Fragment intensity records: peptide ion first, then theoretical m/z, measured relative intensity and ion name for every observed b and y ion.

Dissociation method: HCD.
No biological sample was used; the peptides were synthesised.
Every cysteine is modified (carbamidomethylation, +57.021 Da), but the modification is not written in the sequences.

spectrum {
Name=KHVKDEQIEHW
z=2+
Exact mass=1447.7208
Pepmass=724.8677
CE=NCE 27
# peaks
205.097 : 0.02 "y1"
266.161 : 0.19 "b2"
342.156 : 0.37 "y2"
365.230 : 0.20 "b3"
471.199 : 0.09 "y3"
489.772 : 0.01 "b8++"
493.325 : 0.05 "b4"
554.293 : 0.02 "b9++"
584.283 : 0.03 "y4"
592.291 : 0.02 "y9++"
608.352 : 0.05 "b5"
622.823 : 0.64 "b10++"
660.820 : 1.00 "y10++"
712.341 : 0.02 "y5"
737.394 : 0.04 "b6"
841.384 : 0.07 "y6"
865.453 : 0.04 "b7"
956.411 : 0.11 "y7"
978.537 : 0.10 "b8"
1084.506 : 0.24 "y8"
1107.579 : 0.23 "b9"
1183.574 : 0.22 "y9"
1244.638 : 0.01 "b10"
1320.633 : 0.03 "y10"
}

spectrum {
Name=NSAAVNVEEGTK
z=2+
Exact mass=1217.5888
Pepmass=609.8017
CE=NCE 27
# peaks
147.113 : 0.12 "y1"
202.082 : 0.78 "b2"
273.119 : 0.59 "b3"
305.182 : 0.06 "y3"
344.156 : 0.52 "b4"
434.225 : 0.09 "y4"
438.227 : 0.08 "y8++"
443.225 : 0.16 "b5"
473.746 : 0.08 "y9++"
563.267 : 0.21 "y5"
662.336 : 0.22 "y6"
776.378 : 0.99 "y7"
875.447 : 0.91 "y8"
946.484 : 1.00 "y9"
1017.521 : 0.58 "y10"
}

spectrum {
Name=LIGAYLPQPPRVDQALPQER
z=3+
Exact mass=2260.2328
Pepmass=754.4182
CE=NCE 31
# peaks
175.119 : 0.05 "y1"
227.175 : 0.12 "b2"
284.197 : 0.12 "b3"
304.162 : 0.01 "y2"
355.234 : 0.05 "b4"
518.297 : 0.09 "b5"
529.273 : 0.03 "y4"
631.381 : 0.01 "b6"
642.357 : 0.01 "y5"
703.381 : 0.15 "y12++"
713.394 : 0.01 "y6"
767.410 : 0.02 "y13++"
815.937 : 1.00 "y14++"
841.453 : 0.12 "y7"
872.479 : 0.25 "y15++"
954.010 : 0.34 "y16++"
989.529 : 0.06 "y17++"
1018.040 : 0.88 "y18++"
1074.582 : 0.03 "y19++"
}

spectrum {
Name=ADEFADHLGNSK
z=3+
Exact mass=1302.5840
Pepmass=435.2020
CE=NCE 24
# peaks
147.113 : 0.21 "y1"
187.071 : 0.49 "b2"
316.114 : 0.10 "b3"
328.180 : 0.12 "y6++"
348.188 : 0.07 "y3"
385.693 : 0.15 "y7++"
405.209 : 0.20 "y4"
421.212 : 0.54 "y8++"
494.746 : 0.82 "y9++"
518.293 : 0.11 "y5"
559.267 : 1.00 "y10++"
616.781 : 0.95 "y11++"
655.352 : 0.10 "y6"
770.379 : 0.13 "y7"
841.416 : 0.18 "y8"
}

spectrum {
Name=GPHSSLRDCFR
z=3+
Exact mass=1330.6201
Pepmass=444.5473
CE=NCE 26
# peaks
155.081 : 0.13 "b2"
175.119 : 0.05 "y1"
292.140 : 0.11 "b3"
368.198 : 0.02 "b7++"
379.172 : 0.02 "b4"
433.719 : 0.04 "y6++"
477.235 : 0.15 "y7++"
482.218 : 0.04 "y3"
520.751 : 1.00 "y8++"
589.280 : 0.99 "y9++"
597.245 : 0.03 "y4"
637.807 : 0.02 "y10++"
}

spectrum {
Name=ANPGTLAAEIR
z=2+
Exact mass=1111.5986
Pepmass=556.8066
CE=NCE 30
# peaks
175.119 : 0.03 "y1"
186.087 : 0.14 "b2"
283.140 : 0.01 "b3"
288.203 : 0.12 "y2"
336.706 : 0.01 "y6++"
340.162 : 0.01 "b4"
387.229 : 0.01 "y7++"
417.246 : 0.04 "y3"
441.209 : 0.01 "b5"
464.267 : 1.00 "y9++"
488.283 : 0.17 "y4"
521.288 : 0.01 "y10++"
554.293 : 0.01 "b6"
559.320 : 0.38 "y5"
625.330 : 0.01 "b7"
672.404 : 0.22 "y6"
773.452 : 0.16 "y7"
830.473 : 0.25 "y8"
927.526 : 0.41 "y9"
}

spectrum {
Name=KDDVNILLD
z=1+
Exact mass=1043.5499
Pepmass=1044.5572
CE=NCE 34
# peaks
244.129 : 0.33 "b2"
247.129 : 0.03 "y2"
359.156 : 0.35 "b3"
360.213 : 0.02 "y3"
458.225 : 0.43 "b4"
572.267 : 0.43 "b5"
685.352 : 1.00 "b6"
798.436 : 0.65 "b7"
911.520 : 0.25 "b8"
}

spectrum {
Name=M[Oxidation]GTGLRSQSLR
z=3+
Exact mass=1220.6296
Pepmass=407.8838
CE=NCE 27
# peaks
175.119 : 0.10 "y1"
188.121 : 0.01 "y3++"
205.064 : 0.16 "b2"
288.203 : 0.03 "y2"
295.666 : 0.01 "y5++"
306.112 : 0.02 "b3"
373.717 : 0.16 "y6++"
375.235 : 0.16 "y3"
430.259 : 0.15 "y7++"
458.770 : 0.99 "y8++"
503.294 : 0.02 "y4"
509.294 : 0.52 "y9++"
524.266 : 0.01 "b10++"
537.804 : 1.00 "y10++"
590.326 : 0.09 "y5"
}

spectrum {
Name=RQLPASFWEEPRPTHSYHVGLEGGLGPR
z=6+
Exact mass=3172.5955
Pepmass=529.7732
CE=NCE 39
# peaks
136.589 : 0.03 "y2++"
175.119 : 0.46 "y1"
248.156 : 0.04 "b4++"
272.172 : 0.15 "y2"
285.167 : 0.58 "b2"
329.193 : 0.63 "y3"
398.251 : 1.00 "b3"
442.277 : 0.10 "y4"
499.299 : 0.11 "y5"
546.301 : 0.04 "y11++"
556.320 : 0.35 "y6"
566.341 : 0.17 "b5"
653.373 : 0.15 "b6"
671.333 : 0.05 "b11++"
685.363 : 0.17 "y7"
798.447 : 0.08 "y8"
800.441 : 0.10 "b7"
855.468 : 0.39 "y9"
954.537 : 0.18 "y10"
1091.596 : 0.06 "y11"
}

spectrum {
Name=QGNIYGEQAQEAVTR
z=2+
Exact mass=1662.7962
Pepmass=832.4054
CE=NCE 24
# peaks
175.119 : 0.06 "y1"
186.087 : 0.06 "b2"
276.167 : 0.27 "y2"
300.130 : 0.29 "b3"
375.235 : 0.13 "y3"
413.214 : 0.26 "b4"
446.272 : 0.21 "y4"
575.315 : 0.15 "y5"
576.278 : 0.16 "b5"
626.302 : 0.14 "y11++"
703.373 : 0.15 "y6"
774.410 : 0.24 "y7"
902.469 : 0.31 "y8"
961.437 : 0.04 "b9"
1031.512 : 0.18 "y9"
1088.533 : 1.00 "y10"
1251.596 : 0.92 "y11"
1364.680 : 0.12 "y12"
1388.644 : 0.08 "b13"
}

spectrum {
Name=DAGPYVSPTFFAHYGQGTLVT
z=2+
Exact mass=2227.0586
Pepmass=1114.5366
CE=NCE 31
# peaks
110.071 : 0.09 "imm(H)"
244.093 : 0.21 "b3"
341.146 : 0.30 "b4"
504.209 : 0.95 "b5"
603.277 : 0.76 "b6"
690.309 : 0.39 "b7"
838.430 : 0.17 "y8"
975.489 : 0.34 "y9"
1046.526 : 0.22 "y10"
1193.595 : 0.20 "y11"
1390.643 : 0.20 "b13"
1538.764 : 0.80 "y14"
1625.796 : 1.00 "y15"
}

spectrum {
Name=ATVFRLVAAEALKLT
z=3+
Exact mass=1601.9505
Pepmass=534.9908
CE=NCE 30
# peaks
120.066 : 0.26 "y1"
173.092 : 0.90 "b2"
233.150 : 0.21 "y2"
272.160 : 0.02 "b3"
273.186 : 0.03 "y5++"
288.169 : 0.12 "b5++"
337.708 : 0.03 "y6++"
344.711 : 0.19 "b6++"
361.245 : 0.65 "y3"
373.226 : 0.12 "y7++"
394.245 : 0.14 "b7++"
408.745 : 0.04 "y8++"
419.229 : 0.01 "b4"
429.763 : 0.18 "b8++"
465.282 : 0.05 "b9++"
474.329 : 0.42 "y4"
529.803 : 0.07 "b10++"
545.366 : 0.71 "y5"
575.330 : 0.23 "b5"
592.872 : 0.10 "y11++"
666.406 : 0.74 "y12++"
674.408 : 0.52 "y6"
688.414 : 0.64 "b6"
715.940 : 1.00 "y13++"
742.453 : 0.10 "b14++"
745.445 : 0.34 "y7"
766.464 : 0.18 "y14++"
787.482 : 0.66 "b7"
816.483 : 0.35 "y8"
858.520 : 0.68 "b8"
915.551 : 0.02 "y9"
929.557 : 0.33 "b9"
1058.599 : 0.11 "b10"
1129.636 : 0.06 "b11"
1242.720 : 0.09 "b12"
}

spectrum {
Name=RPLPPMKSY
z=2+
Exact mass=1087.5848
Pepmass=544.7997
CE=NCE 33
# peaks
182.081 : 0.18 "y1"
232.653 : 0.14 "b4++"
254.161 : 0.07 "b2"
269.113 : 0.30 "y2"
281.179 : 0.04 "b5++"
367.245 : 0.41 "b3"
397.208 : 0.11 "y3"
410.747 : 0.04 "b7++"
454.263 : 0.48 "b8++"
464.298 : 0.07 "b4"
625.301 : 0.03 "y5"
692.391 : 1.00 "b6"
722.354 : 0.17 "y6"
820.486 : 0.41 "b7"
907.518 : 0.01 "b8"
}

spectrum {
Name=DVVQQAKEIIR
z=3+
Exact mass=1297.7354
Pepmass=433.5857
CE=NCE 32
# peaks
175.119 : 0.17 "y1"
215.103 : 0.31 "b2"
288.203 : 0.08 "y2"
329.716 : 0.04 "y5++"
365.235 : 0.03 "y6++"
401.287 : 0.16 "y3"
429.264 : 0.10 "y7++"
493.293 : 0.26 "y8++"
530.330 : 0.27 "y4"
542.827 : 1.00 "y9++"
592.362 : 0.02 "y10++"
658.425 : 0.21 "y5"
729.462 : 0.39 "y6"
857.520 : 0.57 "y7"
985.579 : 0.04 "y8"
}